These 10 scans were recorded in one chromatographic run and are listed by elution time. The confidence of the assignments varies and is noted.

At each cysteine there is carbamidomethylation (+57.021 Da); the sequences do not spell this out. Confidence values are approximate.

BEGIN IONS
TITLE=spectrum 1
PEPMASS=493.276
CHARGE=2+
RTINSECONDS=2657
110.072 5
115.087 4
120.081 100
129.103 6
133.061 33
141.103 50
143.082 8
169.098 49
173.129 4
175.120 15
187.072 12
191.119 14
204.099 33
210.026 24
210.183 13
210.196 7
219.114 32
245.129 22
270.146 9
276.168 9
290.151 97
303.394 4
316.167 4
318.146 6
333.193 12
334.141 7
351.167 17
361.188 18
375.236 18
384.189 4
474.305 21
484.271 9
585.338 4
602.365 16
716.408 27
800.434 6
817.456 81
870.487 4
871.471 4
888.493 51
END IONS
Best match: PATNQVVTR (almost certain)
Elemental formula: C41H72N14O14
Calculated mass: 984.5352 Da
Explained intensity: 44%
Identified fragments:
y1 175.120
y2 276.168
y3 375.236
y4 474.305
y5 602.365
y6 716.408
y7 817.456
y8 888.493
b2 169.098
b3 270.146
b4 384.189
y5-NH3 585.338
y7-NH3 800.434
y8-H2O 870.487
y8-NH3 871.471
a2 141.103
precursor-H2O++ 484.271

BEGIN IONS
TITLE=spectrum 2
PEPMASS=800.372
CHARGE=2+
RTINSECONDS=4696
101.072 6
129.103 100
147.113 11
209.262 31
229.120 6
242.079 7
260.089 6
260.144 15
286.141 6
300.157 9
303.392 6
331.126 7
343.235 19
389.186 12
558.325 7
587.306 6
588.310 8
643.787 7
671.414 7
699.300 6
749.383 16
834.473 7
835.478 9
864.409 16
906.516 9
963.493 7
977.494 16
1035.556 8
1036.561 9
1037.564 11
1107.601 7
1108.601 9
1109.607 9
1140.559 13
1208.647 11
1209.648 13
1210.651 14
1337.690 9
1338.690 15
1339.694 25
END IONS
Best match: DLAVHCHDTYGQAL (about even)
Identified fragments:
b2 229.120
b3 300.157
b12++ 699.300
imm Q 101.072

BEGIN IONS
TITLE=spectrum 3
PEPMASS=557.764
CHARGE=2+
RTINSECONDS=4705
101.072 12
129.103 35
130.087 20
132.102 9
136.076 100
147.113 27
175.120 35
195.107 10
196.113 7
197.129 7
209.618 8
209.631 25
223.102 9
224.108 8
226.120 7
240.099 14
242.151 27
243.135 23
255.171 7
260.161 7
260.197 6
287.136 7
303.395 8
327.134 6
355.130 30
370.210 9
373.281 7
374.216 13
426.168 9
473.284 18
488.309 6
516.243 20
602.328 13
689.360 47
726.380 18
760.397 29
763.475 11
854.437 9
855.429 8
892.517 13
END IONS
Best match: (+27.99)-YYASEVAQR (highly likely)
Elemental formula: C49H71N13O17
Calculated mass: 1113.5091 Da
Explained intensity: 45%
Identified fragments:
y1 175.120
y3 374.216
y4 473.284
y5 602.328
y6 689.360
y7 760.397
b2 355.130
b3 426.168
a2 327.134
imm Q 101.072
imm Y 136.076

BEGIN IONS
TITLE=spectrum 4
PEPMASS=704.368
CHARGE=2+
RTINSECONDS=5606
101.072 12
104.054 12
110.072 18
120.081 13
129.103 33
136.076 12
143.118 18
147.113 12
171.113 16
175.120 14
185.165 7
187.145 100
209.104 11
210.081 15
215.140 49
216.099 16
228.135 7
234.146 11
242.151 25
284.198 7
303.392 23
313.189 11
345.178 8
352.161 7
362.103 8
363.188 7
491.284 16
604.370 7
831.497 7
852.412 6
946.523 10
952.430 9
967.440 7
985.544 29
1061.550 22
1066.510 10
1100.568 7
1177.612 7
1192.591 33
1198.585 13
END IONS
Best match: TLMDDLNIKESK via the M+1 peak (almost certain)
Elemental formula: C59H103N15O22S
Calculated mass: 1405.7123 Da
Explained intensity: 52%
Identified fragments:
y1 147.113
y2 234.146
y3 363.188
y4 491.284
y5 604.370
y7 831.497
y8 946.523
y9 1061.550
y10 1192.591
b2 215.140
y1-H2O 129.103
y3-H2O 345.178
a2 187.145
LN internal 228.135
MDD internal 362.103
imm M 104.054

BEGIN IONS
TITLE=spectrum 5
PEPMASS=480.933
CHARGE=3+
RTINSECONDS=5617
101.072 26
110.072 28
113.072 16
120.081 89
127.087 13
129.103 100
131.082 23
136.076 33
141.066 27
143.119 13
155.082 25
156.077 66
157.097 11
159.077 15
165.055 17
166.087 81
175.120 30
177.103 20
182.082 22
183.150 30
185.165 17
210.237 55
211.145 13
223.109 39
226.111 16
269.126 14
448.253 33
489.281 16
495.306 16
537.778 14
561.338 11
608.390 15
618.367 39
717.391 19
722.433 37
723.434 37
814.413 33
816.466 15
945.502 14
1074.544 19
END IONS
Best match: VGPIEEVVEKADR (highly likely)
Elemental formula: C62H105N17O22
Calculated mass: 1439.7620 Da
Explained intensity: 21%
Identified fragments:
y1 175.120
y4 489.281
y6 717.391
y7 816.466
y8 945.502
y9 1074.544
y9++ 537.778
b2 157.097
a2 129.103

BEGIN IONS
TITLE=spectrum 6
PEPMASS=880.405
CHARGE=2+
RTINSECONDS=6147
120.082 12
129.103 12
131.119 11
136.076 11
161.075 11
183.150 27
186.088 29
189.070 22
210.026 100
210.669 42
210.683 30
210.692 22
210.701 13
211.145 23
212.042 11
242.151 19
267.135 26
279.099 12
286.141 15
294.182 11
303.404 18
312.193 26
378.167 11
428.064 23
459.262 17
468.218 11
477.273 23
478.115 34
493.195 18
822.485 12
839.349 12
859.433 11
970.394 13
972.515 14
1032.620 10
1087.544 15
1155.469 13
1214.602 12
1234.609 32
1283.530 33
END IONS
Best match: ANIGDCHAMGQQPLTF (highly likely)
Elemental formula: C74H114N22O24S2
Calculated mass: 1758.7818 Da
Explained intensity: 28%
Identified fragments:
y2 267.135
y4 477.273
b2 186.088
b8 839.349
b9 970.394
b11 1155.469
b12 1283.530
y4-H2O 459.262
IGD internal 286.141
PLT-H2O internal 294.182
PLT internal 312.193
imm F 120.082

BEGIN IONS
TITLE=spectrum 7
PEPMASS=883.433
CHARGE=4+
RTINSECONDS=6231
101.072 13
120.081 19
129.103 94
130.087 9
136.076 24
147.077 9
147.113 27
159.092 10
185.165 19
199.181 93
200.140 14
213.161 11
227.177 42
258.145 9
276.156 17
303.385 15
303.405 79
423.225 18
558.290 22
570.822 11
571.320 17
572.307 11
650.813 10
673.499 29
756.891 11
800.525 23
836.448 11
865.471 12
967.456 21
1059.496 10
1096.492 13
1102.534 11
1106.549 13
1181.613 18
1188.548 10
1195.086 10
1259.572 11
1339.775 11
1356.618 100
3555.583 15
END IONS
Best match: LLEDYKNEHGTIVGYQN(+0.98)AKPYEGENLMFEK (about even) or LLEDYKNEHGTIVGYQNAKPYEGENLMFEK via the M+1 peak (less likely) or LLEDYKNEHGTIVGYQ(+0.98)NAKPYEGENLMFEK (less likely)
Identified fragments for the leading candidate:
y1 147.113
y2 276.156
y3 423.225
y8 967.456
y9 1096.492
y10 1259.572
y11 1356.618
y18++ 1059.496
y21++ 1195.086
b2 227.177
b11++ 650.813
b13++ 756.891
y1-H2O 129.103
y1-NH3 130.087
y2-H2O 258.145
a2 199.181
IV-CO internal 185.165
AK internal 200.140
IV internal 213.161
imm Q 101.072
imm F 120.081
imm Y 136.076

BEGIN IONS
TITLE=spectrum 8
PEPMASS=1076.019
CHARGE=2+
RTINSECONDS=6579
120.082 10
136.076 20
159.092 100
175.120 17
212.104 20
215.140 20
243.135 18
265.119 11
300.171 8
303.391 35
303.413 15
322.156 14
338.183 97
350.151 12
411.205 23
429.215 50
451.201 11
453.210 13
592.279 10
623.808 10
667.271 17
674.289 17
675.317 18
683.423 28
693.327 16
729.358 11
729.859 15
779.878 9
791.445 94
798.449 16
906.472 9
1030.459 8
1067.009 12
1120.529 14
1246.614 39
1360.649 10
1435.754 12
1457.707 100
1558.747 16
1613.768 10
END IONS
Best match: ELWYTPNPNEDPIKDYR via the M+1 peak (almost certain)
Elemental formula: C98H140N24O31
Calculated mass: 2149.0116 Da
Explained intensity: 83%
Identified fragments:
y1 175.120
y2 338.183
y3 453.210
y6 791.445
y7 906.472
y10 1246.614
y10++ 623.808
y11 1360.649
y12 1457.707
y12++ 729.358
y13 1558.747
y13++ 779.878
b2 243.135
b3 429.215
b4 592.279
b5 693.327
b3-H2O 411.205
b5-H2O 675.317
a2 215.140
precursor-NH3++ 1067.009
PN internal 212.104
YT internal 265.119
LW internal 300.171
WY-CO internal 322.156
WY internal 350.151
WYT internal 451.201
PNPNED internal 667.271
imm Y 136.076
imm W 159.092
y12++ isotope 729.859

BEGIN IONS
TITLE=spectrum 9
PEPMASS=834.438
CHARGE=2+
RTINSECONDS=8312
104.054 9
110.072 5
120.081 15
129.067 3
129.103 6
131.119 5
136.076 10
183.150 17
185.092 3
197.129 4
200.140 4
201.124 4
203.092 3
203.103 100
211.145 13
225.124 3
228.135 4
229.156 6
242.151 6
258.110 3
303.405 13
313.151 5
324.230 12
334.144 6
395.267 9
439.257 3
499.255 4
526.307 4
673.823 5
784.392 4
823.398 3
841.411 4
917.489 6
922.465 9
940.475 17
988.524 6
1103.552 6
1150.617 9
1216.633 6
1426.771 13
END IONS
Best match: GAAEGLDGLGVPIIAMPS (highly likely)
Elemental formula: C73H122N18O24S
Calculated mass: 1666.8600 Da
Explained intensity: 64%
Identified fragments:
y2 203.103
y3 334.144
b2 129.067
b6 499.255
b9 784.392
b10 841.411
b11 940.475
b13 1150.617
y2-H2O 185.092
b10-H2O 823.398
b11-H2O 922.465
PI-CO internal 183.150
VP internal 197.129
PI internal 211.145
GLG internal 228.135
AEG internal 258.110
PII internal 324.230
PIIA internal 395.267
PIIAM internal 526.307
imm M 104.054

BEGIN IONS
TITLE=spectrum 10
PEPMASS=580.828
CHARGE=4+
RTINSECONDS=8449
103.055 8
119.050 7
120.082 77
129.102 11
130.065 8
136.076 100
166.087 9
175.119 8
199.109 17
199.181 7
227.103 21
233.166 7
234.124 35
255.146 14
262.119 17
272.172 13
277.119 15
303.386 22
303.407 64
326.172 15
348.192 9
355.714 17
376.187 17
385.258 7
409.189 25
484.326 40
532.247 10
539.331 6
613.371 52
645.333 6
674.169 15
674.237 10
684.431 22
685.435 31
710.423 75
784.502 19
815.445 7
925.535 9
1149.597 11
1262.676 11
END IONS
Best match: NFFIGVVDKELLAYPEVIPR via the M+1 peak (almost certain)
Elemental formula: C111H171N25O29
Calculated mass: 2318.2675 Da
Explained intensity: 65%
Identified fragments:
y1 175.119
y2 272.172
y3 385.258
y4 484.326
y5 613.371
y6 710.423
y6++ 355.714
b2 262.119
b3 409.189
b10 1149.597
b11 1262.676
y2-NH3 255.146
a2 234.124
PE-CO internal 199.109
PE internal 227.103
PEV internal 326.172
LAY internal 348.192
imm F 120.082
imm Y 136.076

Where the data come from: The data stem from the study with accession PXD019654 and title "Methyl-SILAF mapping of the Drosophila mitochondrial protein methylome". This sample is of Drosophila melanogaster origin. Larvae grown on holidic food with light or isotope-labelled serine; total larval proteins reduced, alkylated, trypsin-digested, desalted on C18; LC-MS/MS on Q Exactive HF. The peptides result from digestion with trypsin. The experiment used HCD for fragmentation.